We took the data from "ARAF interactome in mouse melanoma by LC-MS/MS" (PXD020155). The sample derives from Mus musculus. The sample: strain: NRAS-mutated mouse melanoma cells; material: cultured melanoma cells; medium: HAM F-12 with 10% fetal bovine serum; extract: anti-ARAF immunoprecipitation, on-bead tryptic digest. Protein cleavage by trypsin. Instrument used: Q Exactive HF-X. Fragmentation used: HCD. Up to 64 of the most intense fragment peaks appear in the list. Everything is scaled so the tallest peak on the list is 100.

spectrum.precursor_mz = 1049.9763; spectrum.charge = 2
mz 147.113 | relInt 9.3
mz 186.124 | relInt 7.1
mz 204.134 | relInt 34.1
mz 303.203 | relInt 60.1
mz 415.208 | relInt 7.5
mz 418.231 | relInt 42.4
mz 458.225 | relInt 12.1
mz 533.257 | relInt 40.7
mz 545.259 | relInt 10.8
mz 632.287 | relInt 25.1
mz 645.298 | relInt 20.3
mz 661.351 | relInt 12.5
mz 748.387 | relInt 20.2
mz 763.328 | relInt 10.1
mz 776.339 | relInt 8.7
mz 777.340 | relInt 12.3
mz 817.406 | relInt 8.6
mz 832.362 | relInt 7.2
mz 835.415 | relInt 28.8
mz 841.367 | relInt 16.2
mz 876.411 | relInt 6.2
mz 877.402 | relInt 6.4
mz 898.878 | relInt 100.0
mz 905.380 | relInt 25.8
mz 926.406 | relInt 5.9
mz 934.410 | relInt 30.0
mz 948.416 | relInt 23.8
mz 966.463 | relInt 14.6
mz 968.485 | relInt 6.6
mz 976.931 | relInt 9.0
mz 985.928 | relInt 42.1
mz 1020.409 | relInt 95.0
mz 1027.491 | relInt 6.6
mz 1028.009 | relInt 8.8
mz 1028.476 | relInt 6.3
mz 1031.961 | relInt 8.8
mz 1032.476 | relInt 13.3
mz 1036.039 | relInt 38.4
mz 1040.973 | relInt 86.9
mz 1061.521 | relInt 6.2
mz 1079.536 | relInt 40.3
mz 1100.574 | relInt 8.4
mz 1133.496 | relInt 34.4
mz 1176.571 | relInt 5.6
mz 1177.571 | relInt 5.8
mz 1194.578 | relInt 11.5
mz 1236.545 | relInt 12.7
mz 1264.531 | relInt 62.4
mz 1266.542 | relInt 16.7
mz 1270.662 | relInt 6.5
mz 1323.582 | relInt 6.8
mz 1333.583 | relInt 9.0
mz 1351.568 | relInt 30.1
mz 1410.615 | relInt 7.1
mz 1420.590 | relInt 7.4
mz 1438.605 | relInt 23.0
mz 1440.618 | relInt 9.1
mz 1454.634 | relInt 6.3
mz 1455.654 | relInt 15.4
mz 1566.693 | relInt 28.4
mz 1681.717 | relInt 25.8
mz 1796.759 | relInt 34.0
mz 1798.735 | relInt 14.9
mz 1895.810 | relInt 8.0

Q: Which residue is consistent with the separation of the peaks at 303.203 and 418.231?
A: The match is aspartate (D): gap 115.028, residue mass 115.027.

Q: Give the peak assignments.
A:
147.113  y1
204.134  y2
303.203  y3
418.231  y4
533.257  y5
661.351  y6
748.387  y7
835.415  y8
966.463  y9
1079.536  y10
1194.578  y11
1454.634  y13
415.208  b3
645.298  b5
776.339  b6
905.380  b7
1020.409  b8
1133.496  b9
1264.531  b10
1351.568  b11
1438.605  b12
1566.693  b13
1681.717  b14
841.367  b14^2
1796.759  b15
898.878  b15^2
1895.810  b16
948.416  b16^2
976.931  b17^2
186.124  y2-H2O
817.406  y8-H2O
1061.521  y10-H2O
1176.571  y11-H2O
1420.590  b12-H2O
832.362  b14-H2O^2
1236.545  a10
1040.973  prec-H2O^2
458.225  internal KDDV
1177.571  y11-H2O 13C

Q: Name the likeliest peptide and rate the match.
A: [Gln->pyro-Glu]-QFRTEMEDLMSSKDDVGK
Conf.: almost certain, 99%